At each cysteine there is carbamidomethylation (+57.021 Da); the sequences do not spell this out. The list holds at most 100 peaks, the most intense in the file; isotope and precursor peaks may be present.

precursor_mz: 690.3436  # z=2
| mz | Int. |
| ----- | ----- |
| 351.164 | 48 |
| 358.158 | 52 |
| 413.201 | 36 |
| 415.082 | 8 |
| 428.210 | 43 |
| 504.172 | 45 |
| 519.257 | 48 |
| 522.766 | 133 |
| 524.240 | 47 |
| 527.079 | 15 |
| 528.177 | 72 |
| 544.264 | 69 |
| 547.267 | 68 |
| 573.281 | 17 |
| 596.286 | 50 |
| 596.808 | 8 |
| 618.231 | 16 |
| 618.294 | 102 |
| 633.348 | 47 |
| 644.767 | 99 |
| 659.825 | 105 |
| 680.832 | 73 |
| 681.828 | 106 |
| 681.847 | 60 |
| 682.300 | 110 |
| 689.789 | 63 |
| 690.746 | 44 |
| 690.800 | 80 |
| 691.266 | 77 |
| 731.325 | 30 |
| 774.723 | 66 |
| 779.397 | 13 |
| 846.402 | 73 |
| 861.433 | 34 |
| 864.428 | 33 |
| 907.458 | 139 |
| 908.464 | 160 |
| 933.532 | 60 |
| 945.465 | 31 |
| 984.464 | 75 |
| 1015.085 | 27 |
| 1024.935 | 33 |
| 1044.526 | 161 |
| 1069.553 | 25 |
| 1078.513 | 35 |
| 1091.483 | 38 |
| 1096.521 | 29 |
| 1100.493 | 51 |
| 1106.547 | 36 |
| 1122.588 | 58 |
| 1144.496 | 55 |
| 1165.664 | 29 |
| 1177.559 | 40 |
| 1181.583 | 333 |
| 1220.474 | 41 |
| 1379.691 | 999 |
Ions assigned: [(519.257, "y4"), (779.397, "y6"), (907.458, "y7"), (1044.526, "y8"), (522.766, "y8^2"), (1181.583, "y9"), (861.433, "b7"), (731.325, "b6-17"), (945.465, "b8-17"), (681.828, "parent-17^2"), (1379.691, "parent"), (908.464, "y7 13C")]
ID: PTHHQFITNER (confidence 99%)
PTMs: none
Calculated monoisotopic mass: 1378.6742 Da
Error: -1.1 ppm
Intensity explained: 49%
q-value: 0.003
From protein: Sorbin and SH3 domain-containing protein 1 (Sorbs1, Q62417)
Location: 1022-1032
Taxon: Mus musculus
Observed mass: 1378.673 Da
Order taken from the database: P1-T2, F6-I7, T8-R11

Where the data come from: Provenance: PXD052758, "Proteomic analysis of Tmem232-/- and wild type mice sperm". The sample analysed here came from Mus musculus. Sample conditions: material: sperm from caudal epididymis; time: 8 weeks old; multiplexed genotypes: Tmem232 knockout and wild type. Protein cleavage by trypsin. Data were collected on timsTOF Pro. Where isotope peaks gave a fragment's charge, it was converted to its singly charged m/z.